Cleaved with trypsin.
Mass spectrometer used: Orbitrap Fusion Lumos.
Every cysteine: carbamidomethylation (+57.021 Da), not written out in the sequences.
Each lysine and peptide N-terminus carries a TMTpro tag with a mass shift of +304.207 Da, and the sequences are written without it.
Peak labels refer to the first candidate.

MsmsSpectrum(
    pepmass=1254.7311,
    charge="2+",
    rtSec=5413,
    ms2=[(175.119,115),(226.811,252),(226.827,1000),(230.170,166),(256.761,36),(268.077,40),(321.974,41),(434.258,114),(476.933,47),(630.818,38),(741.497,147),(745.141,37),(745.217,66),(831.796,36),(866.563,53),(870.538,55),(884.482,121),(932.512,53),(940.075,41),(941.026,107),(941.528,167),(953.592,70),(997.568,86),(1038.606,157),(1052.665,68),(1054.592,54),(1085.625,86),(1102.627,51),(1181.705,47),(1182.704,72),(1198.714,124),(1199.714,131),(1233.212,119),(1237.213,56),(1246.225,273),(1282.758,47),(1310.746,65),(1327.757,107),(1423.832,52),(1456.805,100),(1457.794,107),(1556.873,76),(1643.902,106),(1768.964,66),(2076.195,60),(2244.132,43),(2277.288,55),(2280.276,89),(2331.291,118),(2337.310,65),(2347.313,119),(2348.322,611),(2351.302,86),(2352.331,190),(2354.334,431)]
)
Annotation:
175.119: y1
741.497: y6
870.538: y7
1085.625: y9
1198.714: y10
1327.757: y11
1456.805: y12
434.258: b1
866.563: b2
953.592: b3
1052.665: b4
1181.705: b5
1310.746: b6
1423.832: b7
884.482: b10++
941.026: b11++
997.568: b12++
1054.592: b13++
932.512: b11-NH3++
1102.627: b14-NH3++
1282.758: a6
1246.225: prec-NH3++
941.528: b11++ M+1
1199.714: y10 M+1
Peptide: EKSVEELNTELLNLLR (99%)
Mods: only the fixed ones; Formula: C98[13C]14H192N24[15N]4O35; Monoisotopic mass: 2507.4456 Da; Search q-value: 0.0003; Observed mass: 2507.448 Da; Residues whose order the peaks leave open: N8-T9